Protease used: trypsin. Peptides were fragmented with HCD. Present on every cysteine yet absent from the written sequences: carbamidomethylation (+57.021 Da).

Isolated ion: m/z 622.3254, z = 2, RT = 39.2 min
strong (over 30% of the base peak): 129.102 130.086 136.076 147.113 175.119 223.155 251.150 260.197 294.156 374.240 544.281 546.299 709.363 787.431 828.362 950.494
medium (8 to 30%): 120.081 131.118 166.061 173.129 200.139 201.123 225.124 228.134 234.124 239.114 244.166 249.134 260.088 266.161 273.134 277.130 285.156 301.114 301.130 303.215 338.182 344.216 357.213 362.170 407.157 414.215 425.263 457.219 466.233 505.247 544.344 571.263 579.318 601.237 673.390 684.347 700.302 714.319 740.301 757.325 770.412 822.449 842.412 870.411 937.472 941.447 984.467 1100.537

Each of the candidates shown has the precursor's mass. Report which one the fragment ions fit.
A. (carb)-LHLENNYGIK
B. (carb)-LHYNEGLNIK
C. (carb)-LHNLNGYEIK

Select B ((carb)-LHYNEGLNIK).

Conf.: 0.99
Fragment annotation:
ion	m/z
b2	294.156
y1	147.113
y8	950.494
a1	129.102
imm(Y)	136.076
y9++	544.281
y1-NH3	130.086
y7	787.431
y2	260.197
y3	374.240
b6	757.325
y5	544.344
int. HY	301.130
int. HY-CO	273.134
b7	870.411
int. NEG	301.114
int. LN-CO	200.139
a7	842.412
y6	673.390
int. LN	228.134
b3	457.219
int. GLN	285.156
b5	700.302
b6-NH3	740.301
y3-NH3	357.213
b4	571.263
int. YNE	407.157
a2	266.161